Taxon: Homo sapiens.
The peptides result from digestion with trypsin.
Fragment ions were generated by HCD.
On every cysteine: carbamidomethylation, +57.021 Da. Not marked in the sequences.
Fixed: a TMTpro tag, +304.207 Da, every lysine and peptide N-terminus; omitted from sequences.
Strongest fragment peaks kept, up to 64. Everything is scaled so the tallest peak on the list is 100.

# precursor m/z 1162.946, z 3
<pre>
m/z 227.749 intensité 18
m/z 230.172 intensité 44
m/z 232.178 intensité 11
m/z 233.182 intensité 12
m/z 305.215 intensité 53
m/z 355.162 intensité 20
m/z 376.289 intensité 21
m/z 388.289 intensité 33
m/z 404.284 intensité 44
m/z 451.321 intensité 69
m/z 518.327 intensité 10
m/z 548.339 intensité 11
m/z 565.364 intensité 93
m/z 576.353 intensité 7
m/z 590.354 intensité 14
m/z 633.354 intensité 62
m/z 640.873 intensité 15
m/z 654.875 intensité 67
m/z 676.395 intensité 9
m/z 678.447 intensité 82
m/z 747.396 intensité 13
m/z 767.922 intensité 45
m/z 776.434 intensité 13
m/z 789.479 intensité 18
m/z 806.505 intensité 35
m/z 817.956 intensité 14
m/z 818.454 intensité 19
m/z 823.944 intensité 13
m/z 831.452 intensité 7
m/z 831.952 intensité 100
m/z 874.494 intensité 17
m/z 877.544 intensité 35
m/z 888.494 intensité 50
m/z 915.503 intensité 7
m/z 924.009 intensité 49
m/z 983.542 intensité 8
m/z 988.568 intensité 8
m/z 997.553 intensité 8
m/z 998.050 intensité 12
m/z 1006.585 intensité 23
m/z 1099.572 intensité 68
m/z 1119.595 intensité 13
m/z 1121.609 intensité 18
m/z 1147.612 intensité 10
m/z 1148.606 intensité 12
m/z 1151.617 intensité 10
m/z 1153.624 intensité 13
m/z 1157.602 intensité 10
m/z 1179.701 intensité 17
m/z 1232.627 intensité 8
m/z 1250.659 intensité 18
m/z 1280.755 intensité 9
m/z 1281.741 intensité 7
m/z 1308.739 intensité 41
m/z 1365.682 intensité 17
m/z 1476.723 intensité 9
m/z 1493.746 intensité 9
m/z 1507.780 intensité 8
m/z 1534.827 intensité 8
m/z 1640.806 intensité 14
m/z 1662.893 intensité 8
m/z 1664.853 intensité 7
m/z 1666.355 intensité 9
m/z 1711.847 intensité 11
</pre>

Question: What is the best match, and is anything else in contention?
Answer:
1. VNDNKEPEQIAFQDEDEAQLNK (prob. 99%)

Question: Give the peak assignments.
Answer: 831.952 b9^2+ | 565.364 y2 | 678.447 y3 | 451.321 y1 | 654.875 b6^2+ | 633.354 b3 | 305.215 whole tag | 888.494 b10^2+ | 924.009 b11^2+ | 767.922 b8^2+ | 404.284 b1 | 1308.739 b6 | 877.544 y5 | 806.505 y4 | 1006.585 y6 | 376.289 a1 | 355.162 PEQ internal | 1250.659 y8 | 1121.609 y7 | 789.479 y4-17 | 1179.701 b5 | 1365.682 y9 | 1640.806 y11 | 590.354 b5^2+ | 747.396 b4 | 998.050 b12^2+ M+1 | 548.339 y2-17 | 1711.847 y12 | 518.327 b2 | 676.395 NKE internal | 1476.723 y10-17 | 1280.755 a6 | 1493.746 y10 | 997.553 b12^2+ | 988.568 y6-18 | 1662.893 b9 | 1534.827 b8 | 915.503 b11-17^2+

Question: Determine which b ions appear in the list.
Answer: b1, b2, b3, b4, b5, b6, b8, b9, b10, b11 and b12.

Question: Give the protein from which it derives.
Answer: Chromatin assembly factor 1 subunit B (CHAF1B, Q13112), residues 95 to 116.

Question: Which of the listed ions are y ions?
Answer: y1, y2, y3, y4, y5, y6, y7, y8, y9, y10, y11 and y12.

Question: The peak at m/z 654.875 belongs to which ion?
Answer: It is b6^2+ at m/z 654.875: the first 6 residues (VNDNKE), charge 2+.